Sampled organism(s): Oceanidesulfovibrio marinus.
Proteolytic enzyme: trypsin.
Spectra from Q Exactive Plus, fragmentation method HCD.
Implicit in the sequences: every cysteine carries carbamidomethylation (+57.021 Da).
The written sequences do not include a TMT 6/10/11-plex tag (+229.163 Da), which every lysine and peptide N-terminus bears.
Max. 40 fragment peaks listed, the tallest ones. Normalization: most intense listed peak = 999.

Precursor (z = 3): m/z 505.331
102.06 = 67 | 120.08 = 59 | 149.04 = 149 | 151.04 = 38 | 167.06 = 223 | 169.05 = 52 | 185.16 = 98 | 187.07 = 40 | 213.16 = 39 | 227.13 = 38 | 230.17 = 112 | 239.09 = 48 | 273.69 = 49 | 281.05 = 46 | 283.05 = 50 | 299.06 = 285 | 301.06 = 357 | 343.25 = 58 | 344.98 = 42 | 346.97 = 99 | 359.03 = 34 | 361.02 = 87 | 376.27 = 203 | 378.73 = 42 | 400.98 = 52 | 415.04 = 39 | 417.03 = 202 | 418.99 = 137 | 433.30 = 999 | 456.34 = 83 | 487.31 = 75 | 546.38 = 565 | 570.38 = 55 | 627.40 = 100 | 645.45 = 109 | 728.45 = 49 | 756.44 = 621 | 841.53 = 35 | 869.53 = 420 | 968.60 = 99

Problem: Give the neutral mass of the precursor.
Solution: Take the m/z, subtract 1.00728, multiply what remains by 3, and you get 1512.971 Da.

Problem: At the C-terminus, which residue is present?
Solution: Residue: lysine (K).

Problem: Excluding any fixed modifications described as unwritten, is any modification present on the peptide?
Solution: No, none to report.

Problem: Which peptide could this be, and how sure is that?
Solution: LINGELVLGK, 99%

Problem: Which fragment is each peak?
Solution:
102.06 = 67 imm E | 120.08 = 59 n/a | 149.04 = 149 n/a | 151.04 = 38 n/a | 167.06 = 223 n/a | 169.05 = 52 n/a | 185.16 = 98 int(LV-CO) | 187.07 = 40 int(GE) | 213.16 = 39 int(LV) | 227.13 = 38 n/a | 230.17 = 112 cleaved tag | 239.09 = 48 n/a | 273.69 = 49 y3++ | 281.05 = 46 n/a | 283.05 = 50 n/a | 299.06 = 285 n/a | 301.06 = 357 n/a | 343.25 = 58 b1 | 344.98 = 42 n/a | 346.97 = 99 n/a | 359.03 = 34 n/a | 361.02 = 87 n/a | 376.27 = 203 y1 | 378.73 = 42 n/a | 400.98 = 52 n/a | 415.04 = 39 n/a | 417.03 = 202 n/a | 418.99 = 137 n/a | 433.30 = 999 y2 | 456.34 = 83 b2 | 487.31 = 75 n/a | 546.38 = 565 y3 | 570.38 = 55 b3 | 627.40 = 100 b4 | 645.45 = 109 y4 | 728.45 = 49 a5 | 756.44 = 621 b5 | 841.53 = 35 a6 | 869.53 = 420 b6 | 968.60 = 99 b7

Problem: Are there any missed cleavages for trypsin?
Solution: The peptide contains none.

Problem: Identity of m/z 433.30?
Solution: m/z 433.30: y2, the last 2 residues (GK), charge 1+.